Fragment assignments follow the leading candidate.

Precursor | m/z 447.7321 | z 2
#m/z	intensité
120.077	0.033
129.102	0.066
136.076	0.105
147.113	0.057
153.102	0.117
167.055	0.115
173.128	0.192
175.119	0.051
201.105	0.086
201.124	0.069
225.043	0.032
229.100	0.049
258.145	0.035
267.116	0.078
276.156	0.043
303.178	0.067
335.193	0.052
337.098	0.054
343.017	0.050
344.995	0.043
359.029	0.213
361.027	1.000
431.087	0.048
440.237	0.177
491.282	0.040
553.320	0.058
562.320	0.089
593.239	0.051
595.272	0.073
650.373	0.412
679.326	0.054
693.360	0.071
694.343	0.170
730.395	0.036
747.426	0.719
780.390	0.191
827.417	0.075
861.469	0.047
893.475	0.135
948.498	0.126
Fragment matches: 147.113 is y1 +K, 276.156 is y2 +E, 595.272 is y5 +FGD, 694.343 is y6 +V, 201.124 is b2 +TV, 129.102 is y1-H2O, 258.145 is y2-H2O, 173.128 is a2
Best hit: TVVFGDEK (strong, 90%)
Chemical formula: C40H63N9O14
Precursor error: +0.2 ppm
Intensity explained: 14%
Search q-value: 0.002
Residues the ladder does not order: T1-V2, F4-D6
Probably mixed in: ISMAGVTSK, charge 2, m/z 447.24; its peaks: 335.193 is y3, 491.282 is y5, 562.320 is y6, 693.360 is y7, 780.390 is y8

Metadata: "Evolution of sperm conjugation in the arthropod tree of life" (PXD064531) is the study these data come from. Sample details: organism: Cuerna striata; material: spermatostyles (pooled from several males); extract: SDS-PAGE gel slice, in-gel tryptic digest; fraction: gel slice 2. The peptides come from proteins digested with trypsin. Which instrument? Orbitrap Fusion Lumos.